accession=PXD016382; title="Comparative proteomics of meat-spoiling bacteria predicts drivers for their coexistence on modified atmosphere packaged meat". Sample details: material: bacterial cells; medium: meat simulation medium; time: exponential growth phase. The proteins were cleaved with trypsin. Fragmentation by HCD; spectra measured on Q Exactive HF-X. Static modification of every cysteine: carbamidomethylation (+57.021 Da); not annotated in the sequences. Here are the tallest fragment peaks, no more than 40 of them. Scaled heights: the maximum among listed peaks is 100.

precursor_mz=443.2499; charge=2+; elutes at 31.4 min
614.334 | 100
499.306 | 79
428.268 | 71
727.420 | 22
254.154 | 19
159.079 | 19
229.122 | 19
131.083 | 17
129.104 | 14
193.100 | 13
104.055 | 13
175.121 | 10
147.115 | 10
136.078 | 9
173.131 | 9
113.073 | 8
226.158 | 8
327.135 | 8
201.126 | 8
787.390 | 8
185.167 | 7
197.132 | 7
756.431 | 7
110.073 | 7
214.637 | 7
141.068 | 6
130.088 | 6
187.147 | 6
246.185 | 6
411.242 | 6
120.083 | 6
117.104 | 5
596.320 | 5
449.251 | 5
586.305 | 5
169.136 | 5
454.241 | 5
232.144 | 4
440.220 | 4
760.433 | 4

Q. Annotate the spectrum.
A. y1+ +R (175.121); y2+ +G (232.144); y4+ +PV (428.268); y4++ (214.637); y5+ +A (499.306); y6+ +D (614.334); y7+ +I (727.420); b2+ +GT (159.079); y4-NH3+ (411.242); y6-H2O+ (596.320); b2-H2O+ (141.068); b3-H2O+ (254.154); b5-H2O+ (440.220); a2+ (131.083); internal-PV-CO (169.136); internal-PV (197.132); internal-ID-CO (201.126); internal-ID (229.122)

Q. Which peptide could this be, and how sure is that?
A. GTIDAPVGR
Chance of being right: 99%
Could also be: none in contention

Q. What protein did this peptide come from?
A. Pseudouridine synthase (rluD, A0A1D2LDF9, Brochothrix thermosphacta), residues 183 to 191.

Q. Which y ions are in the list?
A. y1, y2, y4, y5, y6 and y7.

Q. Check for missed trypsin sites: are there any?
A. Missed cleavages: none.